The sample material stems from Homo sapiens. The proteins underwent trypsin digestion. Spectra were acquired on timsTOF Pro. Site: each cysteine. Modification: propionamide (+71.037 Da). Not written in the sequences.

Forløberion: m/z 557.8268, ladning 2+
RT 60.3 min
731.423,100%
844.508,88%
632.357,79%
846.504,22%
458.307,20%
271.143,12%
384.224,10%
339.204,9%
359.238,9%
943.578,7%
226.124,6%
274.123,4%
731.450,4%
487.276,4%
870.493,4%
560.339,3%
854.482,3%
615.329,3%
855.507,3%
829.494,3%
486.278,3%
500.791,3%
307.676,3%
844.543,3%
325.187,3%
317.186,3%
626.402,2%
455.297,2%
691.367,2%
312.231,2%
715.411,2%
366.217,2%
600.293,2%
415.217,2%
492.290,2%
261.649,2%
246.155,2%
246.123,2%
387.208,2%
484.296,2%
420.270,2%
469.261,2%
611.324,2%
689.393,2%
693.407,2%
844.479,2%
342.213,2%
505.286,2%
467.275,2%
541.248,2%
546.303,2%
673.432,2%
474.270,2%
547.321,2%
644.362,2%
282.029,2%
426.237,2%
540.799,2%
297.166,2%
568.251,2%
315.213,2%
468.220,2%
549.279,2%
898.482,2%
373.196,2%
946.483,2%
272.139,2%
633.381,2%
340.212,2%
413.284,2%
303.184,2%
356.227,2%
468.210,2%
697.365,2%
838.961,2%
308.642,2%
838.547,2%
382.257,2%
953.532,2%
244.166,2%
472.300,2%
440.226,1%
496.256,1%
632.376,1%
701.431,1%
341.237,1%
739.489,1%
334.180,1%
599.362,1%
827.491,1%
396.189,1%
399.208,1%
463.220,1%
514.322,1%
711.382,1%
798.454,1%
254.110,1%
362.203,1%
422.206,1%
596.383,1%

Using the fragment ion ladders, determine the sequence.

Precursor m/z = 557.8268, charge = 2+, neutral mass = 1113.639 Da.

y ions in order from the C-terminus, measured from water plus a proton (19.018):
y2 246.155: +227.137 = a gap that may be A + R, or L/I + N, or Q + V (this step gives no order)
y3 359.238: +113.083 = L/I
y4 458.307: +99.069 = V
y5 632.357: +174.050 = C(+71.04)
y6 731.423: +99.066 = V
y7 844.508: +113.085 = L/I
y8 943.578: +99.070 = V
MH+ - last y ion: 171.07 = a gap that may be G + N (this step gives no order)

b series (read from the N-terminus; start 1.007, a proton):
b(n) 271.143: +270.136 = a gap that may be N + R (this step gives no order)
b(n) 384.224: +113.081 = L/I

What the steps support is (171.07 Da)VLVCVL(227.137 Da); they leave the rest open. L is written for L/I.

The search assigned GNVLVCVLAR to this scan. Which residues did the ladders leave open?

171.07 Da is GN, whose residues add up to 171.064.
227.137 Da is AR, whose residues add up to 227.138.
The peptide's calculated mass is 1113.633 Da.

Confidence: 99%
Assigned peaks: 246.155 -> y2; 359.238 -> y3; 458.307 -> y4; 632.357 -> y5; 731.423 -> y6; 366.217 -> y6++; 844.508 -> y7; 943.578 -> y8; 472.300 -> y8++; 271.143 -> b3; 384.224 -> b4; 342.213 -> y3-NH3; 615.329 -> y5-NH3; 827.491 -> y7-NH3; 254.110 -> b3-NH3; 356.227 -> a4; 274.123 -> int VC; 312.231 -> int VLV; 387.208 -> int LVC; 486.278 -> int VLVC